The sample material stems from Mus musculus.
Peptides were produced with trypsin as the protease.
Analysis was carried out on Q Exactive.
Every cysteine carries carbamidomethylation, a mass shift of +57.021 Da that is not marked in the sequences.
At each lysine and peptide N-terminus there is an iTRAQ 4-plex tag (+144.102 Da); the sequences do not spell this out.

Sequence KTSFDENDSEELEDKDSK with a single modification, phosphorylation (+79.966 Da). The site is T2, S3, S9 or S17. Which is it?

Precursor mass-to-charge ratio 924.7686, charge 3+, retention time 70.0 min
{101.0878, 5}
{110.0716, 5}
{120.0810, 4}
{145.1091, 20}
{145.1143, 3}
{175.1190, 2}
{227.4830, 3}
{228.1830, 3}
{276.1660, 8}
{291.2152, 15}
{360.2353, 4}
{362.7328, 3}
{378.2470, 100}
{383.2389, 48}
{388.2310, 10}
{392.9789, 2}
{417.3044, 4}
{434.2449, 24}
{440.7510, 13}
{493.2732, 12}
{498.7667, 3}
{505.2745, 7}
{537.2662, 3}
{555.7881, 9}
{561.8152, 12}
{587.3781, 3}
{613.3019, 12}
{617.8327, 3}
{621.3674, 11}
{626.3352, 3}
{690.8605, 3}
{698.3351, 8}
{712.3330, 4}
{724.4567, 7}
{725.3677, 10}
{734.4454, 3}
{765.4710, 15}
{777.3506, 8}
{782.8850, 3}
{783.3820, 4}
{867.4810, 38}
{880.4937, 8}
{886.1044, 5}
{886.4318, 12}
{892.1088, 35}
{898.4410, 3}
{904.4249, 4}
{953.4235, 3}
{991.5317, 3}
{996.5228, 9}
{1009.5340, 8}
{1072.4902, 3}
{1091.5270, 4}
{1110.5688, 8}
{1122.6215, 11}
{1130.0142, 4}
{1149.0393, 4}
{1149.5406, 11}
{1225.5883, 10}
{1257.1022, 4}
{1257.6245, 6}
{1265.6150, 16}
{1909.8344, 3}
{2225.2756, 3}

The location is S9: KTSFDENDS[+79.9663]EELEDKDSK. Checked against b5++ at 434.2449, b8++ at 613.3019 and b5 at 867.4810: S9 fits, no fit for S3. Take b5++ at 434.2449, b8++ at 613.3019 and b5 at 867.4810: this evidence fits S9 and not T2. Looking at y2 at 378.2470, y4++ at 383.2389 and y4 at 765.4710, the match is with S9, not with S17.

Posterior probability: 0.99
Marked peaks: 120.0810 (imm. F); 145.1091 (cleaved tag); 291.2152 (y1); 360.2353 (y2-H2O); 378.2470 (y2); 383.2389 (y4++); 388.2310 (internal DK); 417.3044 (b1); 434.2449 (b5++); 440.7510 (y5++); 493.2732 (y3); 498.7667 (b6++); 505.2745 (y6++); 555.7881 (b7++); 561.8152 (y7++); 587.3781 (b3-H2O); 613.3019 (b8++); 617.8327 (y8-NH3++); 626.3352 (y8++); 690.8605 (y9++); 712.3330 (b10-H3PO4++); 725.3677 (y10-H3PO4++); 734.4454 (b4-H2O); 765.4710 (y4); 782.8850 (y11-H3PO4++); 783.3820 (y11-H3PO4++ isotope); 867.4810 (b5); 880.4937 (y5); 892.1088 (p-H3PO4+++); 904.4249 (y13-H3PO4++); 953.4235 (y13++); 991.5317 (y6-H2O); 996.5228 (b6); 1009.5340 (y6); 1091.5270 (b15-H3PO4++); 1110.5688 (b7); 1122.6215 (y7); 1149.0393 (b16-H3PO4++); 1225.5883 (b8); 1909.8344 (b14-H3PO4)